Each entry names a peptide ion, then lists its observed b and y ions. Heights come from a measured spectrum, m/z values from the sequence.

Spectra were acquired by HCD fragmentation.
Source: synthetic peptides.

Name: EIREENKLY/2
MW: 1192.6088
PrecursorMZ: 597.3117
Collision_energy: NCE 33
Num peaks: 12
182.081 13 y1
295.165 21 y2
399.235 25 b3
423.260 4 y3
450.233 6 b7^2
506.775 100 b8^2
528.278 43 b4
537.303 2 y4
657.320 59 b5
771.363 71 b6
899.458 84 b7
1012.542 2 b8

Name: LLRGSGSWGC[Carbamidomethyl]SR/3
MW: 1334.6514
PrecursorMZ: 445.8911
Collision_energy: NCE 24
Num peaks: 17
175.119 1 y1
211.594 3 y3^2
240.105 5 y4^2
262.151 8 y2
333.145 9 y5^2
336.195 1 b7^2
422.182 15 y3
429.235 5 b8^2
479.203 100 y4
527.330 2 b5
555.249 7 y10^2
584.352 13 b6
611.791 82 y11^2
665.282 16 y5
671.383 49 b7
857.463 5 b8
914.484 2 b9

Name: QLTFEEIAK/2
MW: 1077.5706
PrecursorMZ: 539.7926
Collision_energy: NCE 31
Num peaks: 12
147.113 27 y1
218.150 40 y2
242.150 10 b2
331.234 19 y3
343.198 3 b3
368.697 9 y6^2
419.221 8 y7^2
460.277 31 y4
589.319 73 y5
736.388 64 y6
837.435 100 y7
950.519 9 y8

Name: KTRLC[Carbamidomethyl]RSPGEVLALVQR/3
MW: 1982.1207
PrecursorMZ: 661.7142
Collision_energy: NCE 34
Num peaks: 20
175.119 100 y1
303.178 5 y2
386.251 5 b3
402.246 7 y3
408.237 20 b6^2
451.753 5 b7^2
515.330 15 y4
586.367 29 y5
593.311 22 b10^2
642.846 12 b11^2
699.451 32 y6
734.906 46 b13^2
742.904 10 y13^2
791.448 37 b14^2
798.520 15 y7
799.446 17 y14^2
840.983 22 b15^2
905.012 12 b16^2
928.020 37 y16^2
1081.636 17 y10

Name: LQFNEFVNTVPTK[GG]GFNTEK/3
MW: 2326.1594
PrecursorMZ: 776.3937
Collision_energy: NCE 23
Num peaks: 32
147.113 1 y1
242.150 64 b2
377.203 1 y3
389.218 8 b3
491.246 2 y4
503.261 3 b4
568.291 100 y9^2
617.825 7 y10^2
632.304 6 b5
638.314 2 y5
668.349 2 y11^2
695.336 9 y6
725.370 9 y12^2
774.904 7 y13^2
779.372 4 b6
848.439 11 y14^2
878.441 6 b7
912.960 7 y15^2
937.474 3 y7
969.981 19 y16^2
992.484 4 b8
1026.513 1 b17^2
1038.521 3 y8
1043.516 92 y17^2
1093.531 8 b9
1107.545 2 y18^2
1135.574 90 y9
1192.600 5 b10
1234.643 5 y10
1335.690 2 y11
1449.733 4 y12
1548.802 1 y13

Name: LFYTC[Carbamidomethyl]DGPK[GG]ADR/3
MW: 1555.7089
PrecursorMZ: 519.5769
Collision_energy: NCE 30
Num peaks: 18
175.119 27 y1
261.160 54 b2
290.146 21 y2
350.690 26 y5^2
361.183 44 y3
379.201 32 y6^2
424.223 3 b3
436.715 8 y7^2
516.730 70 y8^2
567.254 78 y9^2
603.321 12 y4
648.786 74 y10^2
700.374 44 y5
722.320 20 y11^2
757.395 100 y6
872.422 83 y7
1032.453 85 y8
1133.500 35 y9

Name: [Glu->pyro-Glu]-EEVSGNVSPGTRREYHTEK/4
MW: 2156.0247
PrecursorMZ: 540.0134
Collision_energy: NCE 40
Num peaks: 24
147.113 33 y1
241.082 32 b2
276.155 10 y2
340.150 14 b3
377.203 18 y3
427.182 9 b4
458.569 6 y11^3
487.580 5 y12^3
514.262 5 y4
520.602 5 y13^3
558.617 9 y14^3
577.624 12 y15^3
606.634 14 y16^3
610.313 3 y9^2
638.823 5 y10^2
677.325 5 y5
687.350 56 y11^2
730.866 100 y12^2
780.400 47 y13^2
806.368 3 y6
822.392 9 b15^2
837.421 31 y14^2
865.932 25 y15^2
909.448 18 y16^2

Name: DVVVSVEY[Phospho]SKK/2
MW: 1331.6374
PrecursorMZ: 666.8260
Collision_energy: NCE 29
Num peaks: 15
147.113 5 y1
215.103 54 b2
314.171 63 b3
362.240 3 y3
413.239 11 b4
460.710 8 y7^2
500.271 4 b5
510.244 21 y8^2
559.778 27 y9^2
605.269 9 y4
734.312 20 y5
833.380 20 y6
920.412 100 y7
1019.481 57 y8
1118.549 17 y9

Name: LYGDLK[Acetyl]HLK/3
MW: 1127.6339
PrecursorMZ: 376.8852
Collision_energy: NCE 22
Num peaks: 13
147.113 7 y1
260.197 4 y2
277.155 5 b2
340.726 12 y5^2
397.256 6 y3
398.240 8 y6^2
426.751 88 y7^2
508.282 100 y8^2
567.361 10 y4
680.445 5 y5
795.472 5 y6
852.494 8 y7
869.452 3 b7

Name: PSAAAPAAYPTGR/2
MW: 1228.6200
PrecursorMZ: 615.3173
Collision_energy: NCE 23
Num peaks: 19
185.092 5 b2
256.129 8 b3
327.166 17 b4
398.203 51 b5
416.719 3 y8^2
430.241 6 y4
452.238 1 y9^2
495.256 2 b6
566.293 2 b7
593.304 5 y5
637.330 3 b8
664.341 3 y6
735.378 2 y7
800.394 4 b9
832.431 100 y8
903.468 16 y9
974.505 7 y10
1045.542 7 y11
1132.575 4 y12

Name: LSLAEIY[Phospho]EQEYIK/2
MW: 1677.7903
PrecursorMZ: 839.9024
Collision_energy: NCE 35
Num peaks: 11
147.113 65 y1
201.123 81 b2
260.197 38 y2
314.207 20 b3
385.245 15 b4
423.260 48 y3
552.303 41 y4
680.361 44 y5
809.404 24 y6
1052.434 100 y7
1165.518 61 y8